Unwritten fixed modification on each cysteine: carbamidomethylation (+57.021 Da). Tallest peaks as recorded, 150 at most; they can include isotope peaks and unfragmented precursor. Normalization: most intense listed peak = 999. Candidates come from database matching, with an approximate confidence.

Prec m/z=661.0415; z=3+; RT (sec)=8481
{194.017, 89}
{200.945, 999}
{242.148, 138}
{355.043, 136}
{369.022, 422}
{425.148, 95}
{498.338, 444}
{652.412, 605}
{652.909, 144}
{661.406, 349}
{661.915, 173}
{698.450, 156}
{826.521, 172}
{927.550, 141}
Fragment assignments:
y4+ 498.338
y6+ 698.450
y7+ 826.521
y8+ 927.550
b2+ 242.148
Peptide: LQDALASNAGLTQSIPILR, fairly high
Formula: C86H149N25O28 | Calculated monoisotopic mass: 1980.1004 Da | Explained intensity: 26% | Backbone bonds with an ion: 5 of 18 | Stretches of unproven order: L1-Q2, D3-L11, S14-I15, P16-R19

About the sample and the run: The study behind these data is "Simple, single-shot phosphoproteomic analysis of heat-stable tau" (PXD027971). The study covers Macaca mulatta and Rattus norvegicus. The protease used was trypsin. Instrument for these spectra: Q Exactive.